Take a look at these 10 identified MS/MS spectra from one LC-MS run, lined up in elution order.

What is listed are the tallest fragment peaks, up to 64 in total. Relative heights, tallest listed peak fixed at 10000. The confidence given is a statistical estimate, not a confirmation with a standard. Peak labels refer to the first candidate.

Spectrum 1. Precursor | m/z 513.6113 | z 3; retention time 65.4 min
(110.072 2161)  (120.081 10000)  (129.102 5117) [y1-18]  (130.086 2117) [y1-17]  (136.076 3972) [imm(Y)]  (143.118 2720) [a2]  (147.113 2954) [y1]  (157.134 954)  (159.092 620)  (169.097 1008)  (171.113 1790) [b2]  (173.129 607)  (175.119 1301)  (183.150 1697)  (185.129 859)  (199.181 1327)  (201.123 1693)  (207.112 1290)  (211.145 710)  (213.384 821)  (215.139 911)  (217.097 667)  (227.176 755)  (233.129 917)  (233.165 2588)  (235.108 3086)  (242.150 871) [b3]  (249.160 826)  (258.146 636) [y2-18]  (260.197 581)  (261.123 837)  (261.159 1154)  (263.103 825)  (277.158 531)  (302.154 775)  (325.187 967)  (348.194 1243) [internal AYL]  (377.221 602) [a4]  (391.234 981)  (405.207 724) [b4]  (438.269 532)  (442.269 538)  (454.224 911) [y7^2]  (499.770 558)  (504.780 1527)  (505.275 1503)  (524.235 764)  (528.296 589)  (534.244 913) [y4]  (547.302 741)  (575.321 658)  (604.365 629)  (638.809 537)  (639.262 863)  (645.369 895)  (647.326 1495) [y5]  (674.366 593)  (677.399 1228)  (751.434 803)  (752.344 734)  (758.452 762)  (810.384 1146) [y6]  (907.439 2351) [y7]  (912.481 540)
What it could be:
#1 AVAYLLPYIEEEK picked at isotope +1, probability 0.99
Monoisotopic mass: 1536.8076 Da
Intensity explained: 34%
Cleavages seen: 8 of 12

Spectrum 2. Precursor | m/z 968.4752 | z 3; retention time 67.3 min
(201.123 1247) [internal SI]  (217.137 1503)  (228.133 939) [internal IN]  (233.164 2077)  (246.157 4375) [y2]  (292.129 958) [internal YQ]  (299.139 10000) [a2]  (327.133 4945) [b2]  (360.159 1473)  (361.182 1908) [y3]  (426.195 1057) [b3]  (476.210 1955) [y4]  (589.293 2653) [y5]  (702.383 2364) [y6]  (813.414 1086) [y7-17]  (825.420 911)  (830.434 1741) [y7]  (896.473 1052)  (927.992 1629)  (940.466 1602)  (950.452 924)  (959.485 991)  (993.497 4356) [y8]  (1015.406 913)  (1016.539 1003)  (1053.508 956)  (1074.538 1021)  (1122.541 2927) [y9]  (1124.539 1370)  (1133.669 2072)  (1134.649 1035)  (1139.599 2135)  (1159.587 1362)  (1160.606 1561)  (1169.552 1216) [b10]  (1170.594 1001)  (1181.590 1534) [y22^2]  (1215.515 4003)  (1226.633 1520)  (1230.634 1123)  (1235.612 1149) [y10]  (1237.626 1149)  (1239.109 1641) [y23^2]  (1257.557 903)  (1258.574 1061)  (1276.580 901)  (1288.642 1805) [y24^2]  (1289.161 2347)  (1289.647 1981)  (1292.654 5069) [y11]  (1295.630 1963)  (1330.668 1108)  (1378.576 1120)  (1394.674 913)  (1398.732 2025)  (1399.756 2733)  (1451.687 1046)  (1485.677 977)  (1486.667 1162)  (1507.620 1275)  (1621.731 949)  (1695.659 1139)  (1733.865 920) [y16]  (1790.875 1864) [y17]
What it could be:
#1 YYVDTDINKGPGSSIGLEYQILDDAR picked at isotope +1, probability 0.99
Monoisotopic mass: 2901.4032 Da
Intensity explained: 50%
Cleavages seen: 15 of 25

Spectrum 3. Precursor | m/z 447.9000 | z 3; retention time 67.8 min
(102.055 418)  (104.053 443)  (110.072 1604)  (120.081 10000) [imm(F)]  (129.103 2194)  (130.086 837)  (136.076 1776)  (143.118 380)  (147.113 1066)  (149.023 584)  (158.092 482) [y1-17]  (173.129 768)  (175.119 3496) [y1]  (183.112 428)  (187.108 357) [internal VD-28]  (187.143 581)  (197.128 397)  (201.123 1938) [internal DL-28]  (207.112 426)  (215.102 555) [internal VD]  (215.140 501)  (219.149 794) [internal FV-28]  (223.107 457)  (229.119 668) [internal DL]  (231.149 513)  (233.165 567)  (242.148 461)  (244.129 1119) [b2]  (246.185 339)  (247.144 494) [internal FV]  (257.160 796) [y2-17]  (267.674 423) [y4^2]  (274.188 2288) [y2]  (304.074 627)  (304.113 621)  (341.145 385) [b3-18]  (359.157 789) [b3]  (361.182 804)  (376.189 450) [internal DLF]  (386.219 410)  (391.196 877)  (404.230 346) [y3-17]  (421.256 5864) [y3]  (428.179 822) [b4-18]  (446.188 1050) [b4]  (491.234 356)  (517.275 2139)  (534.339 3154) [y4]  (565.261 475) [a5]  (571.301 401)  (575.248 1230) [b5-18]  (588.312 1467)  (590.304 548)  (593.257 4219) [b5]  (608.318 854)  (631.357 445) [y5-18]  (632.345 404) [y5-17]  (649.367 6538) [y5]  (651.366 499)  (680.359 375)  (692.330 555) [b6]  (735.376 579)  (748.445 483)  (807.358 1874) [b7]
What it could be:
#1 KDDSFVDLFVR picked at isotope +1, probability 0.99
Monoisotopic mass: 1339.6772 Da
Intensity explained: 67%
Cleavages seen: 9 of 10

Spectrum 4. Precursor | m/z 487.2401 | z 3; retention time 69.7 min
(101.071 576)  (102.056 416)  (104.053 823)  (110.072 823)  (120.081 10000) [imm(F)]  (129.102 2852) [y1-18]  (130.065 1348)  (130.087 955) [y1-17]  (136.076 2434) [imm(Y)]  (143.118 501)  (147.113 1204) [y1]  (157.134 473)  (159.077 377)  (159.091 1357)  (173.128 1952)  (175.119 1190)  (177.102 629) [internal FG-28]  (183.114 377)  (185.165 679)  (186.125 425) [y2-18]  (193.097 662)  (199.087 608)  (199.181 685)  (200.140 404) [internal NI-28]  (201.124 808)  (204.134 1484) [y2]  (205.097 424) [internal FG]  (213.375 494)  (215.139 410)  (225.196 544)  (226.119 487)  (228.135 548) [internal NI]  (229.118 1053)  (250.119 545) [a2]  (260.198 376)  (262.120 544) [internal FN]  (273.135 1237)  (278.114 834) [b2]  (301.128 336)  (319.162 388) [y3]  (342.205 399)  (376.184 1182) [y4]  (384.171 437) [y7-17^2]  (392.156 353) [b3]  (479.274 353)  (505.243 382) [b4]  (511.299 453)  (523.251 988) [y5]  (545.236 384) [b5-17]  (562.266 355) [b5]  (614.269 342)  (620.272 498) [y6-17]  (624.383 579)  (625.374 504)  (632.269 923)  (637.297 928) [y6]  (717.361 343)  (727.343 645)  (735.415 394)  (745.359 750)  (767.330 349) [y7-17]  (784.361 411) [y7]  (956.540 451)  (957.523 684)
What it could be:
#1 NYNIGLFNFGDGK picked at isotope +1, probability 0.99
Monoisotopic mass: 1457.6939 Da
Intensity explained: 54%
Cleavages seen: 11 of 12

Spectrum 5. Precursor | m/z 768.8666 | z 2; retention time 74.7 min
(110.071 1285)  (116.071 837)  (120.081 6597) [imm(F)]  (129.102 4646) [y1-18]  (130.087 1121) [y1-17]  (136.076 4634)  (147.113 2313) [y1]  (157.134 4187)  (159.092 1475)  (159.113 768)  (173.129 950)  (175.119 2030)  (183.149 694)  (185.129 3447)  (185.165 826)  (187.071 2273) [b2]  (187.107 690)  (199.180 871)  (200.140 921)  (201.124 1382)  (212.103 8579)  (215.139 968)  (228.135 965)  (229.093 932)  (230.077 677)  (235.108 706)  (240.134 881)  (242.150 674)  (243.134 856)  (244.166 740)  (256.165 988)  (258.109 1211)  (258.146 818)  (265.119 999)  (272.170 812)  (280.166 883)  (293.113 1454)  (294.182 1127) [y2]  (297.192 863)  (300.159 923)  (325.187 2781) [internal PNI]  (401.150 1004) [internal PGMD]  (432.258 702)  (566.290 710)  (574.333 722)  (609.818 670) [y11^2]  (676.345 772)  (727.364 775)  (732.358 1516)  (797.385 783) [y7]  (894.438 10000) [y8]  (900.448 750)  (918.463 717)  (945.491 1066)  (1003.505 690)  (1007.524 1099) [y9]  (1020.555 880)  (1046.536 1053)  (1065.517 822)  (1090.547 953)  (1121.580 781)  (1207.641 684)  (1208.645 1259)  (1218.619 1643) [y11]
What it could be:
#1 EGMPNIPGMDSLFK picked at isotope +1, probability 0.99
Monoisotopic mass: 1534.7160 Da
Intensity explained: 36%
Cleavages seen: 7 of 13

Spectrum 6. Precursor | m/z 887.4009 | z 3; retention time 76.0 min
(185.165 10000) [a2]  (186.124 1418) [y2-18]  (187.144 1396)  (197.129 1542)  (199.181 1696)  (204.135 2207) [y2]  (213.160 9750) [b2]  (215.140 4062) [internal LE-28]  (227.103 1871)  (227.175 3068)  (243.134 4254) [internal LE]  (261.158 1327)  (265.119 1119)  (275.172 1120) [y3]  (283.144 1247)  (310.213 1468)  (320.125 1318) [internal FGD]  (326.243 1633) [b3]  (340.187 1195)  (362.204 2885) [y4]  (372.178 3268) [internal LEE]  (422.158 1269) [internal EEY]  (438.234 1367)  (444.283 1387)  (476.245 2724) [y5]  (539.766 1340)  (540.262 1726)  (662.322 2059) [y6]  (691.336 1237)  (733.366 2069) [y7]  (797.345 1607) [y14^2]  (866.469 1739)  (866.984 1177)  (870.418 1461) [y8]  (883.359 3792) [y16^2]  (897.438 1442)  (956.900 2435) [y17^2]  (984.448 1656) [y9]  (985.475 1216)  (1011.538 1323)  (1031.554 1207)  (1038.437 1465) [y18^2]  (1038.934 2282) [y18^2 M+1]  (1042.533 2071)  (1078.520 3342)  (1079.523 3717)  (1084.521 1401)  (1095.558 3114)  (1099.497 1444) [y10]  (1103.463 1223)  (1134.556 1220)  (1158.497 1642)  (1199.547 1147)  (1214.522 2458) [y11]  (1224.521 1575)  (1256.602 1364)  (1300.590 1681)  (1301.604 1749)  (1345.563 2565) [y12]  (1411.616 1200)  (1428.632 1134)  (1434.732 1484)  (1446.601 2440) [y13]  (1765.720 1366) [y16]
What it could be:
#1 IVLEEYFGDFTMDDNHAWNSAGK picked at isotope +1, probability 0.99
Monoisotopic mass: 2658.1697 Da
Intensity explained: 55%
Cleavages seen: 18 of 22

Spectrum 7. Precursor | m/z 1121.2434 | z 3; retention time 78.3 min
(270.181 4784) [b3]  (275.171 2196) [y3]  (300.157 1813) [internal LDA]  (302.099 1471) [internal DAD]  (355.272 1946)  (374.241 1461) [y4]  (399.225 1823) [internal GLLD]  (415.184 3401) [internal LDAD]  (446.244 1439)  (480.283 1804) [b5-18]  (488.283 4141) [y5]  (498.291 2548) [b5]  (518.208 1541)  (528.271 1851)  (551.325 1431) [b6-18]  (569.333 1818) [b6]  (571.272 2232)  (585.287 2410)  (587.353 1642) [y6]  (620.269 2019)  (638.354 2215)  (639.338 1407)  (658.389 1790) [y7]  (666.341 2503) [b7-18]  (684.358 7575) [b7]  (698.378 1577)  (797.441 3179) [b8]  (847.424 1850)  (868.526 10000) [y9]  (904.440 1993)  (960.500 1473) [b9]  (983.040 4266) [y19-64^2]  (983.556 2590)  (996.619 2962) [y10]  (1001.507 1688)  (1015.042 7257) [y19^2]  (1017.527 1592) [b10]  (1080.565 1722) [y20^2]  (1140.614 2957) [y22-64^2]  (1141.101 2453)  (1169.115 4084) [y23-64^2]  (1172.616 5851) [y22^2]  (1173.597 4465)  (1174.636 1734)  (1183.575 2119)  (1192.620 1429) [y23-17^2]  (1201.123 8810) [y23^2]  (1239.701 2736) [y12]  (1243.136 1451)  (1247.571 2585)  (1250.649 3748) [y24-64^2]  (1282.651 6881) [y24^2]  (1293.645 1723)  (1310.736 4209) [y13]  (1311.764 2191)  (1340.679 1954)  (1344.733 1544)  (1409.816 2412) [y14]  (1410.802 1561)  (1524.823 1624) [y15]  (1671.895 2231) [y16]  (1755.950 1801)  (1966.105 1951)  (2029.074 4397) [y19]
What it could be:
#1 VGLLDADIYGPSMPIM(ox)FDVANEKPLAVNVAGK picked at isotope +1, probability 0.99
Monoisotopic mass: 3359.7145 Da
Intensity explained: 70%
Cleavages seen: 21 of 31

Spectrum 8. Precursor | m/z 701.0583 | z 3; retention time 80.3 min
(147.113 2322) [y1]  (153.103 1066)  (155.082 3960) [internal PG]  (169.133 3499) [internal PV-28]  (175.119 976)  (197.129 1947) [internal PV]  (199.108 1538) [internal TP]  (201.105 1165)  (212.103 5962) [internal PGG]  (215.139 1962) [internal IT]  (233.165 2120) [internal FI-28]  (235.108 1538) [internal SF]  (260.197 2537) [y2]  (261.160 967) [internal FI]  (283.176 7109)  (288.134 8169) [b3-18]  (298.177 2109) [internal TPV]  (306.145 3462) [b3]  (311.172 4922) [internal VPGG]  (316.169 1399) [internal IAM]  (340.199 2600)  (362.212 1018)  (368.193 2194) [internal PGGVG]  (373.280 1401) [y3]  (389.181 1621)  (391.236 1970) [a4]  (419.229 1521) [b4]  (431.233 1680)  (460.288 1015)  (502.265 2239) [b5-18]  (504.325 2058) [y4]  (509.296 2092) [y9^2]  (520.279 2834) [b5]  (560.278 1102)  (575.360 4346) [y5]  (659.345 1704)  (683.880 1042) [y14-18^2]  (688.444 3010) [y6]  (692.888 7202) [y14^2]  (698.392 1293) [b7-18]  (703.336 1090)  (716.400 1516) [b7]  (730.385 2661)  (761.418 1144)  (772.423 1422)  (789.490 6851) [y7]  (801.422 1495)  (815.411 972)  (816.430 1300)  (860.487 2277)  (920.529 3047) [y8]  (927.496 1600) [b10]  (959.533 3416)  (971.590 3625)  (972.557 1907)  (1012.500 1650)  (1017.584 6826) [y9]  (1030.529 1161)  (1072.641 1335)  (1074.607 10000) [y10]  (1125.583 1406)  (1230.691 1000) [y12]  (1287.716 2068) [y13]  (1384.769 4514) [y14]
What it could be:
#1 ASFITPVPGGVGPMTIAMLLK picked at isotope +1, probability 0.99
Monoisotopic mass: 2099.1523 Da
Intensity explained: 71%
Cleavages seen: 17 of 20

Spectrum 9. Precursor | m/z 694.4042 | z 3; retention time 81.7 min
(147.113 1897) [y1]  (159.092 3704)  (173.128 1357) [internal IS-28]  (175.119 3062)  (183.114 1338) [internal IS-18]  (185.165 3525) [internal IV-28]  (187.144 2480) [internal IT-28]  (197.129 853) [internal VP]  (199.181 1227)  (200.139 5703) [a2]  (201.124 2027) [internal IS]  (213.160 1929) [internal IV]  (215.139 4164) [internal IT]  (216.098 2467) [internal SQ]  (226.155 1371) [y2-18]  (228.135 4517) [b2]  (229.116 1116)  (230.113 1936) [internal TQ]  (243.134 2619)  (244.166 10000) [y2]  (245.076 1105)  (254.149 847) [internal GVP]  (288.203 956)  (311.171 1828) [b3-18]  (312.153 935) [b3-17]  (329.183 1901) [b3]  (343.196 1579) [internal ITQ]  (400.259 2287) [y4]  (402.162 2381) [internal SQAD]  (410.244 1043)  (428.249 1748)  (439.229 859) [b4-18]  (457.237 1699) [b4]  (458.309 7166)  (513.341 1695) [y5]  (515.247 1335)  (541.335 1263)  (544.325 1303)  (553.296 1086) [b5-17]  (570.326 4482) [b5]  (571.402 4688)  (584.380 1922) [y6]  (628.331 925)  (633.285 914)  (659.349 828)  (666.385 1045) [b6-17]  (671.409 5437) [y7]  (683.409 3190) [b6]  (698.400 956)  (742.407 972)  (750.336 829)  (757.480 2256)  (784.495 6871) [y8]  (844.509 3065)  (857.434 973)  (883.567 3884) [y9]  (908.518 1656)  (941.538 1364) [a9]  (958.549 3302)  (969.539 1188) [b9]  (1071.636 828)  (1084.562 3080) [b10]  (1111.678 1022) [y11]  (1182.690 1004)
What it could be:
#1 NITQIISQADIVISALGVPK picked at isotope +1, probability 0.99
Monoisotopic mass: 2079.1940 Da
Intensity explained: 65%
Cleavages seen: 15 of 19

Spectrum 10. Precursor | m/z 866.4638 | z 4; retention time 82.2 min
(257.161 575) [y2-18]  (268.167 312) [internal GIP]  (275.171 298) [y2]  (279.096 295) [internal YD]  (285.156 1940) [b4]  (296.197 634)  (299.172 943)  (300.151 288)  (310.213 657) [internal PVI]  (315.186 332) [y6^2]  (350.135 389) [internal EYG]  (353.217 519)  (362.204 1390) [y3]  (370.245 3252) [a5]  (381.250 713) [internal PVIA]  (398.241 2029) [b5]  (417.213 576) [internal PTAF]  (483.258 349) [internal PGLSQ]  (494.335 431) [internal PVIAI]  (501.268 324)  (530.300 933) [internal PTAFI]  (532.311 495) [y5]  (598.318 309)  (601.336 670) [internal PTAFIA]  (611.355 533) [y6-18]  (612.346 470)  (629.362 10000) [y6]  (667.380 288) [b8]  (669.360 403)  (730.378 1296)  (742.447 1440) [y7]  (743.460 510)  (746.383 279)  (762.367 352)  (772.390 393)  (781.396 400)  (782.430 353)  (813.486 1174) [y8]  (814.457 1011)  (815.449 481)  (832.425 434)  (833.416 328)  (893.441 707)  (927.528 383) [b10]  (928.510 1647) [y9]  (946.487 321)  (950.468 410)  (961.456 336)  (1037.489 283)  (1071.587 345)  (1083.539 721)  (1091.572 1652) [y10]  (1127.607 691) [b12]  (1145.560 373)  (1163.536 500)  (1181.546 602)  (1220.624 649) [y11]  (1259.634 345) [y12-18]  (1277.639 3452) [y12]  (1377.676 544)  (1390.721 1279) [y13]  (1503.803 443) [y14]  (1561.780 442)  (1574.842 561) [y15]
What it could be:
#1 GVAGIPTAFIAEYGSGSPVIAILGEYDALPGLSQK picked at isotope +1, probability 0.99
Monoisotopic mass: 3460.8130 Da
Intensity explained: 72%
Cleavages seen: 18 of 34

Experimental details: Organism(s): Maribacter sp. MAR_2009_72. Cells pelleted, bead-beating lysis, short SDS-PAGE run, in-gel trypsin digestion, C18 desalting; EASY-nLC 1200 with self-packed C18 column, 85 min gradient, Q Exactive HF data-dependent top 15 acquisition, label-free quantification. Sample conditions: strain: MAR_2009_72 (DSM 29384); material: cells; medium: HaHa_100V with 0.3 g/L casamino acids; treatment: galactose; dose: 2 g/L; time: harvest at OD600 0.25. enzyme=trypsin. These are HCD spectra acquired on Q Exactive HF.